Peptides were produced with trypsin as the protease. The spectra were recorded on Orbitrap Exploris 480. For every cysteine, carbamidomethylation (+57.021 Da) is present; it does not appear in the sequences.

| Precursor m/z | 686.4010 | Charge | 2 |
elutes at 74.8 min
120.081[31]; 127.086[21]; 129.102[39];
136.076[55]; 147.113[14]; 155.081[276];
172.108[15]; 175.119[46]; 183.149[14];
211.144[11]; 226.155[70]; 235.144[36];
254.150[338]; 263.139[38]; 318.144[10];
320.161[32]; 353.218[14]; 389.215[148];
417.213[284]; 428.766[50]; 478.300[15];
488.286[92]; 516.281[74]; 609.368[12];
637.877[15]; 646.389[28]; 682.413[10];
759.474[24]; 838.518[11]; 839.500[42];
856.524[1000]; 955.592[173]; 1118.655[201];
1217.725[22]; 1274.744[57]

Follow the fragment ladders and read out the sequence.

For precursor m/z 686.4010 and charge 2+: neutral mass 1370.787 Da.

y series, reading in from the C-terminus, initial value water plus a proton (19.018):
y1 175.119: +156.101 = R
y 646.389: +471.270 = a gap (residues unknown)
y 759.474: +113.085 = L/I
y 856.524: +97.050 = P
y 955.592: +99.068 = V
y 1118.655: +163.063 = Y
y 1217.725: +99.070 = V
y 1274.744: +57.019 = G
From the last y ion up to MH+: 97.05 = P

b series, N-terminal end first, starting from the mass of a proton (1.007):
b2 155.081: +154.074 = a mass that would fit G + P
b3 254.150: +99.069 = V
b4 417.213: +163.063 = Y
b5 516.281: +99.068 = V

From these steps alone: PGVYVPL<471.270>R. Read L as L or I.

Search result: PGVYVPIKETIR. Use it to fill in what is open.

KETI accounts for the 471.270 gap (calc. 471.269).
Its calculated mass is 1370.792 Da, and the precursor gives 1370.787.

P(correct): 0.99
Interpreted peaks: 127.086 = a2; 136.076 = imm Y; 155.081 = b2; 175.119 = y1; 183.149 = PI-CO internal; 211.144 = PI internal; 226.155 = a3; 235.144 = VY-CO internal; 254.150 = b3; 263.139 = VY internal; 320.161 = GVY internal; 389.215 = a4; 417.213 = b4; 428.766 = y7++; 478.300 = y8++; 488.286 = a5; 516.281 = b5; 609.368 = y10++; 637.877 = y11++; 646.389 = y5; 682.413 = PIKETI internal; 759.474 = y6; 838.518 = y7-H2O; 839.500 = y7-NH3; 856.524 = y7; 955.592 = y8; 1118.655 = y9; 1217.725 = y10; 1274.744 = y11